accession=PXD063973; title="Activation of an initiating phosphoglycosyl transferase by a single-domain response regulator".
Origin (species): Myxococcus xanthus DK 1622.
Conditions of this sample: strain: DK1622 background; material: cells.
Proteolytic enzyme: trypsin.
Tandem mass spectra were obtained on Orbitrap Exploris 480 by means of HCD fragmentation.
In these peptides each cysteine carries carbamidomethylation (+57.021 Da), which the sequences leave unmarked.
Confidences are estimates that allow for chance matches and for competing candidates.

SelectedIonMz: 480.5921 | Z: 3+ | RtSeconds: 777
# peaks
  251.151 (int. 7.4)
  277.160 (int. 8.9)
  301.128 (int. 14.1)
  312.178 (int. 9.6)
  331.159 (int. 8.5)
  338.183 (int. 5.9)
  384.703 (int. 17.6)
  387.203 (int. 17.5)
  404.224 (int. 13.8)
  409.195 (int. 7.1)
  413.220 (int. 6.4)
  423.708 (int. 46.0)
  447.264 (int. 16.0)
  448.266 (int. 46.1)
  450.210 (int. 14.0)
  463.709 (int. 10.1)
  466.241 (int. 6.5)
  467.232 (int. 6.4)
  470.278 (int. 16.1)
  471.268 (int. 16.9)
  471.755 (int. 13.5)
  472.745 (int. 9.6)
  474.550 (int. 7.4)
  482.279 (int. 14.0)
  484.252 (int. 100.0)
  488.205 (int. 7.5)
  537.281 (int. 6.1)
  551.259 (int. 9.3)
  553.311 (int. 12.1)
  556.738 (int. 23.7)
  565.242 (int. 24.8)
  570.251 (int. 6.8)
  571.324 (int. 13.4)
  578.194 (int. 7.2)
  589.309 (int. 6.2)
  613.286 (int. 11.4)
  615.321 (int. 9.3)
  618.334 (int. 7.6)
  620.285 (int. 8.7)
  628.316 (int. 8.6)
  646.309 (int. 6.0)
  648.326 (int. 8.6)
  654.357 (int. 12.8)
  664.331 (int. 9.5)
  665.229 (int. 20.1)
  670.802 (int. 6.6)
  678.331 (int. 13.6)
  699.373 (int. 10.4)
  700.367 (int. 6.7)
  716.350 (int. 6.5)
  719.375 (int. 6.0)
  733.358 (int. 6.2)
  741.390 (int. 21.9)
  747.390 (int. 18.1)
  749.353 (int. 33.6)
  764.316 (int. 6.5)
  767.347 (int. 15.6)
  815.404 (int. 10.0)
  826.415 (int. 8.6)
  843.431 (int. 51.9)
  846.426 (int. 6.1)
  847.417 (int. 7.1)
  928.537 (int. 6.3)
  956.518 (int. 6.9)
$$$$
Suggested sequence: RLAETQSGLPPDR
Reliability: 0.99
Theoretical neutral mass: 1438.7528 Da
Intensity explained: 35%
Bonds covered: 7 of 12
From protein: HTH-type transcriptional regulator (MXAN_3679, Q1D657)
Location: 138-150
Species: Myxococcus xanthus
Residues the ladder does not order: R1-E4, P11-R13
Assigned peaks: [(484.252, "y4"), (843.431, "b8"), (741.390, "y7"), (384.703, "b7-H2O++"), (387.203, "y3"), (470.278, "b4"), (571.324, "b5"), (654.357, "y6"), (553.311, "b5-H2O"), (699.373, "b6"), (277.160, "b5-H2O++"), (826.415, "b8-NH3"), (956.518, "b9"), (466.241, "y4-H2O"), (467.232, "y4-NH3"), (413.220, "b8-H2O++")]